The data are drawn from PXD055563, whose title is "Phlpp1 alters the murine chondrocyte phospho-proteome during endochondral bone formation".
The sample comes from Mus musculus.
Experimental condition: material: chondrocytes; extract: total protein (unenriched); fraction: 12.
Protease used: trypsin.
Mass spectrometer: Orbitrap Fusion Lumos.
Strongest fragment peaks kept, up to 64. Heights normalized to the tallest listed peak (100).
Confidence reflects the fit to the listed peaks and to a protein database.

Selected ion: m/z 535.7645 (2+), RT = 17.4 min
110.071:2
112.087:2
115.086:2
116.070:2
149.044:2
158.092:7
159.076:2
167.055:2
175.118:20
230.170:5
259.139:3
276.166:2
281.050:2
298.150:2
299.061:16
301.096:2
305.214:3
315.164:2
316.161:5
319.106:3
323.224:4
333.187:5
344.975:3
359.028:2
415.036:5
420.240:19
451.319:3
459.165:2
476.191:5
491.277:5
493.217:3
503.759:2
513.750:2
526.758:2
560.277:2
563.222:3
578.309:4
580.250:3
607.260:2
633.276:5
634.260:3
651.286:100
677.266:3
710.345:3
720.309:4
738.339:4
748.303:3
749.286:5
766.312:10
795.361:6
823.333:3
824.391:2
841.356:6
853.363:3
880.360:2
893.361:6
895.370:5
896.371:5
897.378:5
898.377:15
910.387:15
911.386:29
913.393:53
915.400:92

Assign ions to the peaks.
175.118,y1
276.166,y2
333.187,y3
493.217,y4
580.250,y5
651.286,y6
420.240,b1
491.277,b2
578.309,b3
738.339,b4
795.361,b5
158.092,y1-NH3
259.139,y2-NH3
316.161,y3-NH3
476.191,y4-NH3
563.222,y5-NH3
633.276,y6-H2O
634.260,y6-NH3
710.345,a4
526.758,parent-H2O^2
301.096,int ASC(cam)-H2O
319.106,int ASC(cam)
112.087,Imm-R-NH3
305.214,tag ion

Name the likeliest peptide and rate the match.
(tmtpro)-N(deam)ASC(cam)GTR
Est. probability: 0.99

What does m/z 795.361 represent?
m/z 795.361 represents b5, namely the first 5 residues (NASCG), charge 1+.